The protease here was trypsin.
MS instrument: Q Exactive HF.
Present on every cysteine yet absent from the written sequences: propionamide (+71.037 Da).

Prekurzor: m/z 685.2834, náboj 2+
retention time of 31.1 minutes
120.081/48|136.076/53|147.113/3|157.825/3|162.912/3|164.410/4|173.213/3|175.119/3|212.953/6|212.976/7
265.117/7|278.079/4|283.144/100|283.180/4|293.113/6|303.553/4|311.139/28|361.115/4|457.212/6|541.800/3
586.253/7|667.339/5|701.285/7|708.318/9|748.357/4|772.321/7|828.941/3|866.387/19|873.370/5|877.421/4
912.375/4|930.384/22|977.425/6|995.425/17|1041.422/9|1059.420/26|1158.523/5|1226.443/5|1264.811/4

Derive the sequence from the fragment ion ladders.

The precursor sits at m/z 685.2834 with charge 2+, so the neutral mass is 1368.552 Da.

From a start of water plus a proton (19.018), the y ions read from the C-terminal end:
y1 147.113: +128.095 = K
y3 457.212: +310.099 = maybe M(+15.99) + Y; order not shown
y4 586.253: +129.041 = E
y5 701.285: +115.032 = D
y6 772.321: +71.036 = A
y7 873.370: +101.049 = T
y8 930.384: +57.014 = G
y9 1059.420: +129.036 = E
Between the last y ion and the whole peptide (MH+): 310.14 = maybe F + Y; order not shown

These singly charged ions give only part of the sequence: [310.14]EGTADE[310.099]K.

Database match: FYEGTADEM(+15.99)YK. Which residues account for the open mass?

FY accounts for the 310.14 gap (calc. 310.132).
M(+15.99)Y accounts for the 310.099 gap (calc. 310.099).
Its calculated mass is 1368.554 Da, and the precursor gives 1368.552.

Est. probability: 99%
Marked peaks:
y1: 147.113
y3: 457.212
y4: 586.253
y5: 701.285
y6: 772.321
y7: 873.370
y8: 930.384
y9: 1059.420
b2: 311.139
y6-CH4SO: 708.318
y8-CH4SO: 866.387
y8-H2O: 912.375
y9-H2O: 1041.422
a2: 283.144
YE-CO internal: 265.117
YE internal: 293.113
imm(F): 120.081
imm(Y): 136.076